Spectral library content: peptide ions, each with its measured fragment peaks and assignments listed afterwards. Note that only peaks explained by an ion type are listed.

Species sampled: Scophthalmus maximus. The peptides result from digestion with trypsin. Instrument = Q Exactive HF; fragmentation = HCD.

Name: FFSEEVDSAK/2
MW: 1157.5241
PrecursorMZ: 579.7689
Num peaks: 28
120.081 100 imm(F)
129.102 5 y1-H2O
130.086 2 y1-NH3
147.113 4 y1
189.087 2 internal SE-CO
201.124 2 y2-NH3
217.081 2 internal SE
218.150 2 y2
235.108 2 internal FS
267.149 57 a2
295.144 12 b2
305.182 8 y3
346.125 4 internal SEE
364.162 1 b3-H2O
382.176 2 b3
420.209 7 y4
423.698 1 y8-H2O^2
497.229 2 y9-H2O^2
519.277 7 y5
570.764 3 p-H2O^2
630.310 2 y6-H2O
648.321 10 y6
759.354 1 y7-H2O
777.362 11 y7
846.385 5 y8-H2O
864.394 84 y8
993.455 2 y9-H2O
1011.463 14 y9
Reliability: very strong

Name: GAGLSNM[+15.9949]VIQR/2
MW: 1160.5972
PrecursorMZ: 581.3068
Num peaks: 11
129.066 16 b2
175.119 41 y1
186.087 37 b3
303.178 28 y2
416.262 28 y3
662.371 16 y5
712.408 13 y6-CH4SO
776.410 32 y6
799.443 50 y7-CH4SO
863.441 100 y7
1033.541 10 y9
Reliability: very strong

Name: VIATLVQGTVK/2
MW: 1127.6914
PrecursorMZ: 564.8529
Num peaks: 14
129.102 6 y1-H2O
185.165 92 a2
213.160 49 b2
284.197 7 b3
385.245 5 b4
404.253 7 y4
449.771 4 y9-H2O^2
532.309 10 y5
631.378 23 y6
744.464 19 y7
845.507 30 y8
898.539 13 y9-H2O
916.545 100 y9
1029.636 5 y10
Reliability: very strong

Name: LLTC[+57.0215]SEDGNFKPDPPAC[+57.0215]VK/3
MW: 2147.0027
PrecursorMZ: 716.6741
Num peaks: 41
120.081 4 imm(F)
129.102 26 y1-H2O
130.086 2 y1-NH3
133.043 4 imm(C(cam))
147.112 6 y1
187.145 2 internal LT-CO
199.181 61 a2
213.087 4 internal PD
215.139 4 internal LT
227.176 31 b2
234.092 3 internal TC[+57.0215]-CO
246.181 3 y2
262.086 10 internal TC[+57.0215]
276.172 3 internal FK
328.223 6 b3
336.181 3 y6^2
406.211 3 y3
442.223 4 y8^2
525.250 3 internal PPAC[+57.0215]V
574.303 4 y5
607.604 2 y16^3
607.940 5 y16^3 iso1
641.283 3 y17^3
665.334 7 y12^2
671.354 100 y6
710.672 6 p-H2O^3
722.846 5 y13^2
730.337 2 b13-H2O^2
787.374 5 y14^2
822.377 2 y15-NH3^2
830.884 23 y15^2
883.433 27 y8
902.391 3 y16-NH3^2
910.900 16 y16^2
952.914 3 y17-NH3^2
961.424 31 y17^2
990.413 10 b9
1011.533 4 y9
1119.480 2 b10-H2O
1137.479 2 b10
1158.594 3 y10
Reliability: very strong